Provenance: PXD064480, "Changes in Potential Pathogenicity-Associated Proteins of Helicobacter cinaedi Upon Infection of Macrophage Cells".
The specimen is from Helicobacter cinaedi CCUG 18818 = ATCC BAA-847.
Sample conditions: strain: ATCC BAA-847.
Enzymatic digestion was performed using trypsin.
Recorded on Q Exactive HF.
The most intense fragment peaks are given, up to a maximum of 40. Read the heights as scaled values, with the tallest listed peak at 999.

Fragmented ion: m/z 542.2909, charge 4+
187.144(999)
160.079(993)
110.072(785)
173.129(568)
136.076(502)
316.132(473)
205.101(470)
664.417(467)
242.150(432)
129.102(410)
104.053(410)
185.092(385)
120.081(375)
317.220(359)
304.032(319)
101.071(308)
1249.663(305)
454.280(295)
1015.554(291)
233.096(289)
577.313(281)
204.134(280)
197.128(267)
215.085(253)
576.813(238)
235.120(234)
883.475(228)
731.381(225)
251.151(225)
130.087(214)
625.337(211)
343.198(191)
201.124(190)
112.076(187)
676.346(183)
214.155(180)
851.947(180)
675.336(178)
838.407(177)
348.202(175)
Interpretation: MTTLQIQTPHSTYPIHIGK (confidence 0.90)
Molecular formula: C97H156N26O28S
Monoisotopic mass: 2165.1303 Da
Matched intensity: 63%
Bonds covered: 8 of 18
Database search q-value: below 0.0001
Neutral mass: 2165.134 Da
Peak labels: 101.071 imm Q | 104.053 imm M | 110.072 imm H | 129.102 y1-H2O | 130.087 y1-NH3 | 136.076 imm Y | 204.134 y2 | 205.101 a2 | 214.155 internal LQ-CO | 215.085 b2-H2O | 233.096 b2 | 235.120 internal PH | 242.150 internal LQ | 251.151 internal IH | 316.132 b3-H2O | 317.220 y3 | 343.198 internal TLQ | 348.202 internal PIH | 454.280 y4 | 576.813 y10 2+ | 577.313 y10 2+ iso1 | 625.337 y11 2+ | 664.417 y6 | 731.381 y13-NH3 2+ | 851.947 y15-NH3 2+ | 1015.554 y9 | 1249.663 y11